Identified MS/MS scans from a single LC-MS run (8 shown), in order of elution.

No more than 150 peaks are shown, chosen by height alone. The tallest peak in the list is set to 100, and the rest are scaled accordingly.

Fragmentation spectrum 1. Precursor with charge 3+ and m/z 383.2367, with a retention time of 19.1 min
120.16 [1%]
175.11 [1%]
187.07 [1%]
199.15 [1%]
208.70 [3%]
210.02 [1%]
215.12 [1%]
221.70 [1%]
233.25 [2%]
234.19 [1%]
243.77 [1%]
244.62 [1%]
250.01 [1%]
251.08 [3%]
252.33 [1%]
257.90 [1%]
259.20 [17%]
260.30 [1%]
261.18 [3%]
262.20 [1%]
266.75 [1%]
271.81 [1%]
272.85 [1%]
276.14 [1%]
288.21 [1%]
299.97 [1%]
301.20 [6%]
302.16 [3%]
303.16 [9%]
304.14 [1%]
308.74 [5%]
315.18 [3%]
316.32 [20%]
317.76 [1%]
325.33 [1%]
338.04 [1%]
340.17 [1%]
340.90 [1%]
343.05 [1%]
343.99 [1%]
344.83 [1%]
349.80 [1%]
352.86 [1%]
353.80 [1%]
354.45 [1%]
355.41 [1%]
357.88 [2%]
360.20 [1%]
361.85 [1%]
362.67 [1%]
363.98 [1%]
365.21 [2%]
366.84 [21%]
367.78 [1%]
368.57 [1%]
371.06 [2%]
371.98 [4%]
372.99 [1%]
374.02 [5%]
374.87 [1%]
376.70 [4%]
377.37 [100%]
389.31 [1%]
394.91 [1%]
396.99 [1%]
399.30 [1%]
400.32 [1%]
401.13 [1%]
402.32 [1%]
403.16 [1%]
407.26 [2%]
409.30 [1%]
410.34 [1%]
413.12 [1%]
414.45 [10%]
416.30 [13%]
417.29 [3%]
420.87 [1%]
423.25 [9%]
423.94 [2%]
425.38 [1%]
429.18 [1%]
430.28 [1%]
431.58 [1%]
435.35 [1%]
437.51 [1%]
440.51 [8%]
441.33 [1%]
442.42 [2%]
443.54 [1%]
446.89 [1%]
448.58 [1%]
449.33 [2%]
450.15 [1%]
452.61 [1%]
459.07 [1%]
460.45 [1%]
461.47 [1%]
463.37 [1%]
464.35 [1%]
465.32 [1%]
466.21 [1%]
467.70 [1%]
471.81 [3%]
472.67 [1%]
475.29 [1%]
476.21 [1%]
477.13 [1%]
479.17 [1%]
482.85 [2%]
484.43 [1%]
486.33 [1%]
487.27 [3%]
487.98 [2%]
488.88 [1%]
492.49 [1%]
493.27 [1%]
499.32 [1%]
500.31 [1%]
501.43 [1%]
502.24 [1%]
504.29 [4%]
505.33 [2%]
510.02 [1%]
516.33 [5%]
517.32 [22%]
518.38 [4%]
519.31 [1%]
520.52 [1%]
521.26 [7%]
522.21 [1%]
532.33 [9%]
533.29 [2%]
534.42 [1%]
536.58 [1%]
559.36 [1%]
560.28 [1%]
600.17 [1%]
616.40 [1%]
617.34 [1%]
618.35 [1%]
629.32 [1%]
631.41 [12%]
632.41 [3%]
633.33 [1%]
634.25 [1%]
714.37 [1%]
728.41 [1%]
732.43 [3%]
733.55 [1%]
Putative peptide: LHPIAVTLQR (secure)
Precursor error: +0.8 ppm | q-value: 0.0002 | From protein: Cholesterol side-chain cleavage enzyme, mitochondrial (CYP11A1, O46515) | Residues: 386-395 | Taxon: Equus caballus | Stretches of unproven order: L1-H2, P3-A5
Fragment assignments: 377.37 -> prec-H2O^3 | 517.32 -> y4 | 366.84 -> b7^2 | 316.32 -> b6^2 | 259.20 -> y4^2 | 416.30 -> y3 | 631.41 -> b6 | 414.45 -> b8-H2O^2 | 423.25 -> b8^2 | 532.33 -> b5 | 303.16 -> y2 | 308.74 -> y5^2 | 518.38 -> y4+i | 632.41 -> b6+i | 251.08 -> b2 | 208.70 -> y3^2 | 417.29 -> y3+i | 487.27 -> b9^2 | 732.43 -> b7 | 449.33 -> y8^2 | 533.29 -> b5+i | 733.55 -> b7+i

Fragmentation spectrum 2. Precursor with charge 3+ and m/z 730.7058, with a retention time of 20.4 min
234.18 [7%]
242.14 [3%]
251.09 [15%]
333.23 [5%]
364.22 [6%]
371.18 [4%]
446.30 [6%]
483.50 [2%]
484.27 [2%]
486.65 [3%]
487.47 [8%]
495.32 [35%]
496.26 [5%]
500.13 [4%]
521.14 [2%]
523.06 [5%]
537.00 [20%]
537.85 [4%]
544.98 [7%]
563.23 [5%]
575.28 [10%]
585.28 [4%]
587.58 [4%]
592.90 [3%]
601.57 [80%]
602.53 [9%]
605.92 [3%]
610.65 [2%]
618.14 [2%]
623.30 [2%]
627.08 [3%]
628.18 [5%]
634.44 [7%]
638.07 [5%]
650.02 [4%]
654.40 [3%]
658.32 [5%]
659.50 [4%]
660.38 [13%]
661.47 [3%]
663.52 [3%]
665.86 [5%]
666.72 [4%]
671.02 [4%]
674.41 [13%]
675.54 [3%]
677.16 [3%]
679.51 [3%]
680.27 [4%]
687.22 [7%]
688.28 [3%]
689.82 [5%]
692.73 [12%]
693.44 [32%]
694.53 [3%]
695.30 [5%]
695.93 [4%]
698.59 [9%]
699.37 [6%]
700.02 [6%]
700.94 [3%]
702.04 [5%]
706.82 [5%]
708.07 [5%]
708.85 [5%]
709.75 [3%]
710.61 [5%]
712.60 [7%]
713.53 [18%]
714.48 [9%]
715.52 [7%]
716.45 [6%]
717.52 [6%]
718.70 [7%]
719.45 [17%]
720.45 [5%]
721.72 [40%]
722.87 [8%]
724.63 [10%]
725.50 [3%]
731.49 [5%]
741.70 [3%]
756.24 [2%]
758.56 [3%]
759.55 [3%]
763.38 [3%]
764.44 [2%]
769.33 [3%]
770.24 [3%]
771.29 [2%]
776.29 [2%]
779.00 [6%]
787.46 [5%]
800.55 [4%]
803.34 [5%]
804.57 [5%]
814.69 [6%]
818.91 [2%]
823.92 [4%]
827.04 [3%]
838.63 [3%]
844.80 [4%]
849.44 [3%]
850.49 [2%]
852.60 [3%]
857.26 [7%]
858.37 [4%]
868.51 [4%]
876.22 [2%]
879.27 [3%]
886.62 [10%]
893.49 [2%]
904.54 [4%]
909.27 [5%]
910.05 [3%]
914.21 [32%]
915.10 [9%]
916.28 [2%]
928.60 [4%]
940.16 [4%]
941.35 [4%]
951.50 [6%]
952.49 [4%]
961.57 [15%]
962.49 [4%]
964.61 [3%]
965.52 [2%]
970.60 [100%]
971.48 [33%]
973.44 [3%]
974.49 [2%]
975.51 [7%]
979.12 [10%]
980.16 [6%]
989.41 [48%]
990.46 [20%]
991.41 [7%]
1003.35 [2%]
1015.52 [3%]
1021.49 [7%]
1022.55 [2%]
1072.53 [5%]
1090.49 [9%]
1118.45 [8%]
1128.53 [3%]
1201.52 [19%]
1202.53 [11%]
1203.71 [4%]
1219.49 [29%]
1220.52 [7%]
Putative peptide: IHINRPLEVEPEEAEAESK (secure)
Precursor error: -0.4 ppm | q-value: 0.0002 | From protein: Lon protease homolog, mitochondrial (LONP1, F7CA98) | Residues: 215-233 | Taxon: Equus caballus | Stretches of unproven order: N4-E8, P11-E12, E13-A14, E15-E17, S18-K19
Fragment assignments: 970.60 -> y17^2 | 601.57 -> b10^2 | 989.41 -> y9 | 495.32 -> y9^2 | 693.44 -> y18^3 | 914.21 -> y16^2 | 537.00 -> b9^2 | 990.46 -> y9+i | 1201.52 -> b10 | 961.57 -> y17-H2O^2 | 251.09 -> b2 | 1202.53 -> b10+i | 724.63 -> prec-H2O^3 | 979.12 -> b17^2 | 487.47 -> b8^2 | 1118.45 -> y10 | 234.18 -> y2 | 364.22 -> b3 | 1072.53 -> b9 | 563.23 -> y5 | 973.44 -> b8 | 763.38 -> y7 | 974.49 -> b8+i

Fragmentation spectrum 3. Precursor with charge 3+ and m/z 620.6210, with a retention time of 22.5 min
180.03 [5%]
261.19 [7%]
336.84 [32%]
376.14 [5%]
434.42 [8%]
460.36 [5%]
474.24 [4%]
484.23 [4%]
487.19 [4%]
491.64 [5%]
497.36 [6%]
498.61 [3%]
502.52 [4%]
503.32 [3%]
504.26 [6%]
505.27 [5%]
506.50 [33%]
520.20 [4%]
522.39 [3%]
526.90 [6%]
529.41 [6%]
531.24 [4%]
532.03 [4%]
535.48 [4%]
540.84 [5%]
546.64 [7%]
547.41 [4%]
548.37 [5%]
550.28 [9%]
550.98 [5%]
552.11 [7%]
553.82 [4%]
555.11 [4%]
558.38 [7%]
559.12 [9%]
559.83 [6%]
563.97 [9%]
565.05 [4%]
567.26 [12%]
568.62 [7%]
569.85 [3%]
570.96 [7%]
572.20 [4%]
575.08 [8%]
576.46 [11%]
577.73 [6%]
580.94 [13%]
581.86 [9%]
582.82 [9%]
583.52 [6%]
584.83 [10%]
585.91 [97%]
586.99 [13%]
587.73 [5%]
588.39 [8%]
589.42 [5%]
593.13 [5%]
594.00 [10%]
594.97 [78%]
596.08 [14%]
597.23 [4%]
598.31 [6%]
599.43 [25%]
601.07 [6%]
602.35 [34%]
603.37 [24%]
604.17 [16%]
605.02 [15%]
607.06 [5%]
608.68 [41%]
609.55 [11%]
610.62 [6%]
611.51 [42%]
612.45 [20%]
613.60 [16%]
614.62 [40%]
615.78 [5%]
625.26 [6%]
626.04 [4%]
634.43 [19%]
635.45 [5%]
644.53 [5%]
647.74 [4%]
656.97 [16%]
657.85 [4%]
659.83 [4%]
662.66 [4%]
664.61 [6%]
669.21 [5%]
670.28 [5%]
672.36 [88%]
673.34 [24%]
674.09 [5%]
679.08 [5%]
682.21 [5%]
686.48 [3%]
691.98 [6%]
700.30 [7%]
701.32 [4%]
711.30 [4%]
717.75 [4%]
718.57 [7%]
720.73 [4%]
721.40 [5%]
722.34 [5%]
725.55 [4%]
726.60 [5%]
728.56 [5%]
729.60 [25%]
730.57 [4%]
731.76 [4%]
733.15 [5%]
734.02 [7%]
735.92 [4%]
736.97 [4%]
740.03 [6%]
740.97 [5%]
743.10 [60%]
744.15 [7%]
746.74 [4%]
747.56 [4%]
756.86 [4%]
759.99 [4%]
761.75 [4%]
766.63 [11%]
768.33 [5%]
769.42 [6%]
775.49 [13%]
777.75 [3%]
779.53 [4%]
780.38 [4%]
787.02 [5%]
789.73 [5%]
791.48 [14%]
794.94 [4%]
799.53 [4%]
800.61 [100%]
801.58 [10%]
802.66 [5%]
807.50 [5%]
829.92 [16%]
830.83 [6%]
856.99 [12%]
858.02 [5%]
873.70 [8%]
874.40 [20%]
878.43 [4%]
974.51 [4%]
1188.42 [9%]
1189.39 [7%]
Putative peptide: YFAGTM(+15.99)AEETAPAVTER (secure)
Precursor error: +0.2 ppm | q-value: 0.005 | From protein: Regucalcin (RGN, A0A3Q2HW82) | Residues: 113-129 | Taxon: Equus caballus | Stretches of unproven order: Y1-F2, A3-T10, V14-R17
Fragment assignments: 585.91 -> b11-H2O^2 | 672.36 -> y6 | 594.97 -> b11^2 | 743.10 -> y7 | 614.62 -> prec-H2O^3 | 336.84 -> y6^2 | 673.34 -> y6+i | 634.43 -> b12-H2O^2 | 775.49 -> y15^2 | 1188.42 -> b11 | 559.12 -> b10^2 | 550.28 -> b10-H2O^2 | 575.08 -> y5 | 744.15 -> y7+i | 1189.39 -> b11+i | 504.26 -> y4

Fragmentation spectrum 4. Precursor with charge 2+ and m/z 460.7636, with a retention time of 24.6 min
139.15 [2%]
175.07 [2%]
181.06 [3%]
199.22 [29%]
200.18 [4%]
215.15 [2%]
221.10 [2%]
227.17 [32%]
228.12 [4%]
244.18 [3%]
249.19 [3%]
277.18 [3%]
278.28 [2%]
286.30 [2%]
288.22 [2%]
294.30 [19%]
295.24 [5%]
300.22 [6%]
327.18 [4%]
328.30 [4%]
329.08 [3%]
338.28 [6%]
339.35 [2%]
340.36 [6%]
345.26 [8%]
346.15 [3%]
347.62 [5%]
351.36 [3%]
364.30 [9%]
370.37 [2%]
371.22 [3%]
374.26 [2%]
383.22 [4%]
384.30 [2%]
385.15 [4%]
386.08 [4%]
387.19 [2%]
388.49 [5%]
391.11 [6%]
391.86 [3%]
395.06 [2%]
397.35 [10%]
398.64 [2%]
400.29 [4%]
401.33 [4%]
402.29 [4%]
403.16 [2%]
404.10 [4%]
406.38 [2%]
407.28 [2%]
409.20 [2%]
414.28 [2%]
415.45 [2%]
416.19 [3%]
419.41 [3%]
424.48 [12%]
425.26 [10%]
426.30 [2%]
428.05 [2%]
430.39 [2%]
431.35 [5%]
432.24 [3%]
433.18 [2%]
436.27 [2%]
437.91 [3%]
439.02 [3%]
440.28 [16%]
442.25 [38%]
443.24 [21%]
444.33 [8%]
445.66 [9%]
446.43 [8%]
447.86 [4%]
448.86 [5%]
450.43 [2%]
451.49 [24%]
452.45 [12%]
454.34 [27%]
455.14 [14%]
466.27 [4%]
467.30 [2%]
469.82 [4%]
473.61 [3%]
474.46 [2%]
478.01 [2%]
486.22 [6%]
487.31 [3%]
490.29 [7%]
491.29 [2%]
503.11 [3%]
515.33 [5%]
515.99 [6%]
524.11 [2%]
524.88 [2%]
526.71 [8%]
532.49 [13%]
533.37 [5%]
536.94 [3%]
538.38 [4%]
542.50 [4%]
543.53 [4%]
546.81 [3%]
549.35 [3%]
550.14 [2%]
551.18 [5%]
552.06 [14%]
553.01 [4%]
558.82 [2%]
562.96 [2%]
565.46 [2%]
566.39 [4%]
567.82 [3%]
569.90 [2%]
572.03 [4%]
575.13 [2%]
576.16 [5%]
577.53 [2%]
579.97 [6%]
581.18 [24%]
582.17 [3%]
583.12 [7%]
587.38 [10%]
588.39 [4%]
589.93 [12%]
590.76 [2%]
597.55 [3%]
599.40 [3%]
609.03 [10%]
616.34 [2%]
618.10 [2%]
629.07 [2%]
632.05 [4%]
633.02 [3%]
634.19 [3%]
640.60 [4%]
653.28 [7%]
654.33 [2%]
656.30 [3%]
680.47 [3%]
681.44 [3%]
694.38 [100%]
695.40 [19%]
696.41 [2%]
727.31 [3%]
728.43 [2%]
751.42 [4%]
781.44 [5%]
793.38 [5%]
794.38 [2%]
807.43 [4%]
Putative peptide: LLLDQYR (secure)
Precursor error: -0.1 ppm | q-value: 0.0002 | Stretches of unproven order: Q5-Y6
Fragment assignments: 694.38 -> y5 | 227.17 -> b2 | 199.22 -> a2 | 581.18 -> y4 | 695.40 -> y5+i | 807.43 -> y6 | 466.27 -> y3 | 582.17 -> y4+i | 175.07 -> y1

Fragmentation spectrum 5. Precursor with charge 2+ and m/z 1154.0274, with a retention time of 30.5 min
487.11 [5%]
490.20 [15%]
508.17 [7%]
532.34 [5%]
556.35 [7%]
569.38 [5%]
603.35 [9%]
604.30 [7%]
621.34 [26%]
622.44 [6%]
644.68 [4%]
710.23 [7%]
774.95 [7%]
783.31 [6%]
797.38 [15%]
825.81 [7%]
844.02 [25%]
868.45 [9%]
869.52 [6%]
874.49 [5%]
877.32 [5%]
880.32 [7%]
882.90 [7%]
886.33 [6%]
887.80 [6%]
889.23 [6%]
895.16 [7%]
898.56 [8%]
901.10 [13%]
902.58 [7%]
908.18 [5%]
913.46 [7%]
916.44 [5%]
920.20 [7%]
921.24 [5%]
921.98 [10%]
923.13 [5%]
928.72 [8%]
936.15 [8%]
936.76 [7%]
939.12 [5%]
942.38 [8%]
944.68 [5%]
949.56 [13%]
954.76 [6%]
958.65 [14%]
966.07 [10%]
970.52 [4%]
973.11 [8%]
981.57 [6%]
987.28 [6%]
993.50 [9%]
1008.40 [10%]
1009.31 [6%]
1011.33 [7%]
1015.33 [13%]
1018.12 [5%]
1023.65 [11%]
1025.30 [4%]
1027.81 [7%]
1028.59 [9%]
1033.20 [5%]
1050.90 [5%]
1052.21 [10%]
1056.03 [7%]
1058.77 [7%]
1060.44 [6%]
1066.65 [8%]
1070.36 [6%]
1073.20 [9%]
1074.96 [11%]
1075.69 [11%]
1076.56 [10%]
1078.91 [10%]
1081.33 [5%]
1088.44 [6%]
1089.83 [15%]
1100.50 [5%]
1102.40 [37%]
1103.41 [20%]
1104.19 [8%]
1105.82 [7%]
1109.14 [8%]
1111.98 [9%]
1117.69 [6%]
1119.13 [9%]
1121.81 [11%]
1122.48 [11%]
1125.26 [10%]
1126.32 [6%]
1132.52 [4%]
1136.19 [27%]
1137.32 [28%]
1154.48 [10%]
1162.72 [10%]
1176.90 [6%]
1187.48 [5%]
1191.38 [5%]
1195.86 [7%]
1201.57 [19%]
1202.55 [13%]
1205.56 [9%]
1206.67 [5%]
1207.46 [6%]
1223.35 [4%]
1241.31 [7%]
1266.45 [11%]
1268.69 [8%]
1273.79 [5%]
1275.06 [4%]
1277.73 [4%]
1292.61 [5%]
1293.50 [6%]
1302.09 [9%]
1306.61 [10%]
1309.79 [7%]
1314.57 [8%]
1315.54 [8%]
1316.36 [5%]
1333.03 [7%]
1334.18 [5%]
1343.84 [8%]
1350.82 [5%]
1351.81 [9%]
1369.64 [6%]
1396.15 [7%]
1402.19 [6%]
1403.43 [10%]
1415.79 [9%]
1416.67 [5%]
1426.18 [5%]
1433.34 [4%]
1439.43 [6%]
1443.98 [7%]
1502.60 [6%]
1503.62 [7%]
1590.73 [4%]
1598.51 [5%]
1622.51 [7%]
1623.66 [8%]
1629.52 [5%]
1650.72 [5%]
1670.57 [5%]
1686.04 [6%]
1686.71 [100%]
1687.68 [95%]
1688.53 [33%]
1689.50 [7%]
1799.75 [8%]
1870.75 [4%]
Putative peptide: SAYDALPSSTIVSM(+15.99)ASC(+57.02)ASGSTK (secure)
Precursor error: -0.2 ppm | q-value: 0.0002 | From protein: Glycogen debranching enzyme (AGL, A8BQB4) | Residues: 637-659 | Taxon: Equus caballus | Stretches of unproven order: S1-A2, Y3-D4, P7-S8, C17-K23
Fragment assignments: 1686.71 -> y17 | 1687.68 -> y17+i | 1102.40 -> y11 | 621.34 -> b6 | 844.02 -> y17^2 | 1103.41 -> y11+i | 1201.57 -> y12 | 797.38 -> y8 | 490.20 -> b5-H2O | 1015.33 -> y10 | 1202.55 -> y12+i | 1074.96 -> y21^2 | 993.50 -> b10 or y20^2 | 1205.56 -> b12 | 603.35 -> b6-H2O | 1415.79 -> y14 | 868.45 -> y9 | 936.15 -> y19^2 | 1315.54 -> y13+i | 1799.75 -> y18 | 1314.57 -> y13 | 508.17 -> b5 | 1503.62 -> y15+i | 710.23 -> y7 | 1502.60 -> y15 | 622.44 -> b6+i | 1088.44 -> b11-H2O | 1416.67 -> y14+i | 1206.67 -> b12+i | 1292.61 -> b13 | 532.34 -> y6-H2O

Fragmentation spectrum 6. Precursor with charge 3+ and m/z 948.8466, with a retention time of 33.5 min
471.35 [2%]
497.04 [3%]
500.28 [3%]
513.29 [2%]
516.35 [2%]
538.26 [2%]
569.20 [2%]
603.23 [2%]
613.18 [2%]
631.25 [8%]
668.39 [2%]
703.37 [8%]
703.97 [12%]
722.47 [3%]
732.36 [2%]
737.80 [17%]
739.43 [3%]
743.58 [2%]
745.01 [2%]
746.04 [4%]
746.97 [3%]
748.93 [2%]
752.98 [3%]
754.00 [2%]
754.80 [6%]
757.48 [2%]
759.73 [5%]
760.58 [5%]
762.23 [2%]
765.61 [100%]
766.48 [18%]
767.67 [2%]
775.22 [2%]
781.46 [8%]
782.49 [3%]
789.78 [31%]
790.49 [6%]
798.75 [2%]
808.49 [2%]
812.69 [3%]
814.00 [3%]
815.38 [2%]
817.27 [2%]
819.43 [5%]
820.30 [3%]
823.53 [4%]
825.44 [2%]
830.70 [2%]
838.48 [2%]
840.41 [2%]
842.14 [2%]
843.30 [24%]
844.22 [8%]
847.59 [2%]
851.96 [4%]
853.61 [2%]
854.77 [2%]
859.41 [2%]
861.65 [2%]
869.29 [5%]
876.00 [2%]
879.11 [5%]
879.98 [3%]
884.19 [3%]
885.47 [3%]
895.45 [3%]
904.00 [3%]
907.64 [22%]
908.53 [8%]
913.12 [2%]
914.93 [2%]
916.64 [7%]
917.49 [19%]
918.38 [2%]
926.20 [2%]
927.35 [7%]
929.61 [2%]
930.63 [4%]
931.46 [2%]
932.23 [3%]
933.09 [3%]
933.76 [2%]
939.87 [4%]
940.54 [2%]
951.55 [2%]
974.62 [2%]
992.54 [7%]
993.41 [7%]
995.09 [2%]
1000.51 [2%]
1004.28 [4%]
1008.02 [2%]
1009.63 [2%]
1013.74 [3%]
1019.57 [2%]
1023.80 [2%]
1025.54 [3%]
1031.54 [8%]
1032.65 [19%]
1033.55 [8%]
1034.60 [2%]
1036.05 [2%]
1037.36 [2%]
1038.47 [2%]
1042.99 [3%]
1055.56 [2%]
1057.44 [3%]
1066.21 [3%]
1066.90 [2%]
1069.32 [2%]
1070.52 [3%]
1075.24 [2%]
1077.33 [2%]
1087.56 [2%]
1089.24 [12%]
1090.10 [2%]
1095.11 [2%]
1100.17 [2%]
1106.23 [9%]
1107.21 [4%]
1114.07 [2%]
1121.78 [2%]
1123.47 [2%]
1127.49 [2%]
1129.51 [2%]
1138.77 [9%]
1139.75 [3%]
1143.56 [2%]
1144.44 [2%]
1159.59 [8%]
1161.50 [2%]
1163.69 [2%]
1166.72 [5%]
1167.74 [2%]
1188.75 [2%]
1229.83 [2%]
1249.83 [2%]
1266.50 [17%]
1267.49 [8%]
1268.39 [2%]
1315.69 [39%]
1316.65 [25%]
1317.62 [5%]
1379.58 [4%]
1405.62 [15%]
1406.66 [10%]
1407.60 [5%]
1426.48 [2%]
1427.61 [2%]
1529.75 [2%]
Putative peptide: AVLGEVVLYSGARPPSQQPGPEVPAPTK (probable)
Precursor error: -0.1 ppm | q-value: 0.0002 | From protein: Valine--tRNA ligase (VARS1, F6UXK2) | Residues: 202-229 | Taxon: Equus caballus | Stretches of unproven order: A1-V6, Y9-S10, G11-A12, P14-Q18, G20-V23, P24-K28
Fragment assignments: 765.61 -> y15^2 | 1315.69 -> b13 | 789.78 -> b16-H2O^2 | 1316.65 -> b13+i | 843.30 -> y16^2 | 907.64 -> y18^2 | 1032.65 -> y20^2 | 1089.24 -> y21^2 | 1138.77 -> y22^2 | 781.46 -> b8 | 1031.54 -> b10 | 1159.59 -> b12 | 992.54 -> y10 | 782.49 -> b8+i | 895.45 -> y9 | 513.29 -> y5 | 569.20 -> b6

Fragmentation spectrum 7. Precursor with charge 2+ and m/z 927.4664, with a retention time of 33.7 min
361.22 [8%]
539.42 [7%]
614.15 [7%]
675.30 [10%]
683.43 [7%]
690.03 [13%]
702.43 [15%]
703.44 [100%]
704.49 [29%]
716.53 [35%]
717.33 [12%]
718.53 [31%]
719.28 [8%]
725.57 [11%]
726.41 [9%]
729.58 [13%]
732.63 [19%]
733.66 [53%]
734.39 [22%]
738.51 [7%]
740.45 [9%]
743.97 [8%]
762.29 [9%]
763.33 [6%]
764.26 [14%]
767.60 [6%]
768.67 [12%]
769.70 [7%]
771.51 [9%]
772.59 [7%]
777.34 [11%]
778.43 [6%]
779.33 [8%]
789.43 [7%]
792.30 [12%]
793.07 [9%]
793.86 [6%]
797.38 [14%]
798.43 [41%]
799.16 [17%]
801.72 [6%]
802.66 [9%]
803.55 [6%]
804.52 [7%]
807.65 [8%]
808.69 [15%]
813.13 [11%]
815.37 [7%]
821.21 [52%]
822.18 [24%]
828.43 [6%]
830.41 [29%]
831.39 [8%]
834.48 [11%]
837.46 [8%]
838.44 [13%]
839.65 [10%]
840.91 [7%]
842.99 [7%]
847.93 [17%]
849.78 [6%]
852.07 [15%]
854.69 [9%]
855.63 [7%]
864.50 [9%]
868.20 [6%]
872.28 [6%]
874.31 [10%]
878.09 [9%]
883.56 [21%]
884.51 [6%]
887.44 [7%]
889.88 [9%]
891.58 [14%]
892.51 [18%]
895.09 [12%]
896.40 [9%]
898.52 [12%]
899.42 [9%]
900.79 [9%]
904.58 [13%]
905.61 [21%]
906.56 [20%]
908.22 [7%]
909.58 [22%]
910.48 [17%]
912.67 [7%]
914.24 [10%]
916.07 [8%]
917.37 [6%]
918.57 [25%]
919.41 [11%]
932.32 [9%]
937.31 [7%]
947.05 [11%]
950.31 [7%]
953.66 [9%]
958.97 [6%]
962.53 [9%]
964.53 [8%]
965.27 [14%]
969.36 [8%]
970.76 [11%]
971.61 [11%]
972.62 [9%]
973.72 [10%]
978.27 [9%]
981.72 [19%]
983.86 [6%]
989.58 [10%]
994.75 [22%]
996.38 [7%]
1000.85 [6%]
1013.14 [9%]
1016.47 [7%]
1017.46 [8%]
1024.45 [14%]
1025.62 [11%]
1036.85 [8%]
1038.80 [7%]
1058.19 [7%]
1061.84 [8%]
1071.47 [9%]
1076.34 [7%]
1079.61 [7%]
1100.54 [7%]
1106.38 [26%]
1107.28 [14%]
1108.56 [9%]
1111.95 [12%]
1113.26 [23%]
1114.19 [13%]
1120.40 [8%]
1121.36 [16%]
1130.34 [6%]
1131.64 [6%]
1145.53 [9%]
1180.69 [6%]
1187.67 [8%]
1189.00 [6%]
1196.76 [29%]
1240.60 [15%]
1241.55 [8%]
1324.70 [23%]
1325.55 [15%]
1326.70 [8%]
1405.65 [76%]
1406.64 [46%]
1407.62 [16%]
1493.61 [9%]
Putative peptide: KEENLSEWYSQVITK (probable)
Precursor error: -1.3 ppm | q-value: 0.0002 | Stretches of unproven order: K1-L5, S6-E7, S10-V12, I13-K15
Fragment assignments: 830.41 -> b7 | 918.57 -> prec-H2O^2 | 1240.60 -> y10 | 1024.45 -> y8 | 838.44 -> y7 | 675.30 -> y6 | 1493.61 -> b12 | 361.22 -> y3 | 831.39 -> b7+i | 1241.55 -> y10+i | 683.43 -> b6-H2O | 1016.47 -> b8

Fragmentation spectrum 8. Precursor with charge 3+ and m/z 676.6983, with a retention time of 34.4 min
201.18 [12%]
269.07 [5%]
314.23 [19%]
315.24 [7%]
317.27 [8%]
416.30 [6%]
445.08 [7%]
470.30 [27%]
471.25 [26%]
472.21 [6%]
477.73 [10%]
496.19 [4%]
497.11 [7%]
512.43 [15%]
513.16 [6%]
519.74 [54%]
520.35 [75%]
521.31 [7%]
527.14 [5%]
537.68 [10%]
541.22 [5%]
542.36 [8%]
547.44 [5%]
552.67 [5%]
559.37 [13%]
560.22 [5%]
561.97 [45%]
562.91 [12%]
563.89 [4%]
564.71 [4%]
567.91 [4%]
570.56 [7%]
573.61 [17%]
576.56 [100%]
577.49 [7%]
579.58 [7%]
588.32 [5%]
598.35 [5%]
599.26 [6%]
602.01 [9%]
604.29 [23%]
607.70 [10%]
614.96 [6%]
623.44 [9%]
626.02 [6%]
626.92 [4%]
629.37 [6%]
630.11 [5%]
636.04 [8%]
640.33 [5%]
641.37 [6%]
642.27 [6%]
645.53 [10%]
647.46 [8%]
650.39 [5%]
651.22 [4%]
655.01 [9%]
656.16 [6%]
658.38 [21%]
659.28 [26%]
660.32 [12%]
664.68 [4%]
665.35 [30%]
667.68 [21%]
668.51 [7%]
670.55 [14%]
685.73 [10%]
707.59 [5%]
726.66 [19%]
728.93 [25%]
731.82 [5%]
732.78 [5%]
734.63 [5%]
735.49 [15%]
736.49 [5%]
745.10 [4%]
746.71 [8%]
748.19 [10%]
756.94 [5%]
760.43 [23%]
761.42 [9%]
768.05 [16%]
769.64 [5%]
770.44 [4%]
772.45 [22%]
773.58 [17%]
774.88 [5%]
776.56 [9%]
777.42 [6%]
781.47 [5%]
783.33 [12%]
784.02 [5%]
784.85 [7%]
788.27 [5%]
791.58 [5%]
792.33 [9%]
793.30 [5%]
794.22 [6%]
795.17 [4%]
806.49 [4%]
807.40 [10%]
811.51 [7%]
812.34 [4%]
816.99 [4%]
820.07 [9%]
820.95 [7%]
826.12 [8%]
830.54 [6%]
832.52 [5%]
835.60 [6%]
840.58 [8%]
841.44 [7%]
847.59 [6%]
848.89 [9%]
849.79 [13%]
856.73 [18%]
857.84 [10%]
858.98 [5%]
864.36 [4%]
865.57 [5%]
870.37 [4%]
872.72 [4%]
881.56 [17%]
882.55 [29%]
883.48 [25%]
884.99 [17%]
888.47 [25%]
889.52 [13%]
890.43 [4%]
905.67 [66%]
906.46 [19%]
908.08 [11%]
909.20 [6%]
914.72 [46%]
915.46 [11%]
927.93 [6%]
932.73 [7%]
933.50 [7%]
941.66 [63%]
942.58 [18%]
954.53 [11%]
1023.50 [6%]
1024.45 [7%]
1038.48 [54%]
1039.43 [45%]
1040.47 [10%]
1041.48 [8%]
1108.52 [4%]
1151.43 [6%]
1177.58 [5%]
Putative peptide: TVLMNPNIASVQTNEVGIK (secure)
Precursor error: +0.5 ppm | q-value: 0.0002 | From protein: Carbamoyl-phosphate synthase [ammonia], mitochondrial (CPS1, A0A5F5PLR6) | Residues: 475-493 | Taxon: Equus caballus | Stretches of unproven order: T1-V2, M4-N5, P6-I8, S10-V11, N14-E15
Fragment assignments: 905.67 -> y17-H2O^2 | 941.66 -> b18^2 | 914.72 -> y17^2 | 561.97 -> b11-H2O^2 | 659.28 -> y6 | 888.47 -> y8 | 760.43 -> y7 | 314.23 -> b3 | 856.73 -> b16^2 | 884.99 -> b17^2 | 573.61 -> y11^2 | 735.49 -> y14^2 | 512.43 -> b10-H2O^2 | 889.52 -> y8+i | 559.37 -> b5 | 660.32 -> y6+i | 201.18 -> b2 | 954.53 -> b9 | 477.73 -> b9^2 | 807.40 -> b15^2 | 761.42 -> y7+i | 317.27 -> y3 | 641.37 -> y6-H2O | 416.30 -> y4 | 560.22 -> b5+i

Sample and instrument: The sample was prepared from Equus caballus. Protease used: trypsin. These spectra were measured on Orbitrap Fusion. Fragment masses are of low resolution, good to about 0.5 m/z.